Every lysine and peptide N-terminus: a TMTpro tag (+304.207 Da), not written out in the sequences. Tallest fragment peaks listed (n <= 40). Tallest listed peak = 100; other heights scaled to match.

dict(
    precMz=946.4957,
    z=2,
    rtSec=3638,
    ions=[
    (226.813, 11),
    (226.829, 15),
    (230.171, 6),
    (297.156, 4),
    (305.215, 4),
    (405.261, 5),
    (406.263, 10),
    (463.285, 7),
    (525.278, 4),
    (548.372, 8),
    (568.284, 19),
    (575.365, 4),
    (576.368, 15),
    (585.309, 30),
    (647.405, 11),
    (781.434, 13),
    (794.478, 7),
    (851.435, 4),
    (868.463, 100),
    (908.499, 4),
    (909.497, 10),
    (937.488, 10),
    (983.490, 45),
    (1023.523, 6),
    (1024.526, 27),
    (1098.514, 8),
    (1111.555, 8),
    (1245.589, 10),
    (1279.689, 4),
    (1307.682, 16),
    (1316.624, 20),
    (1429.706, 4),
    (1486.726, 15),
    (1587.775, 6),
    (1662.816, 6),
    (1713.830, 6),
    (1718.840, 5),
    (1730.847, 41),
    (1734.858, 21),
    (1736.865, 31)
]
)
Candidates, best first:
* TGIAFDDSPVPAQNR, confident
PTMs: only the fixed ones
Chemical formula: C76[13C]7H131N21[15N]2O27
Calculated mass: 1890.9760 Da
Bond coverage: 9 of 14
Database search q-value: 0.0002
Precursor neutral mass: 1890.977 Da
Peak assignments: 585.309 y5; 781.434 y7; 868.463 y8; 983.490 y9; 1098.514 y10; 1245.589 y11; 1316.624 y12; 1429.706 y13; 1486.726 y14; 406.263 b1; 463.285 b2; 576.368 b3; 647.405 b4; 794.478 b5; 909.497 b6; 1024.526 b7; 1111.555 b8; 1307.682 b10; 568.284 y5-NH3; 851.435 y8-NH3; 548.372 a3; 1279.689 a10; 937.488 prec-H2O++; 297.156 internal PAQ; 305.215 intact tag

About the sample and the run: Protein digestion was performed with trypsin. Note that the instrument was Orbitrap Fusion Lumos.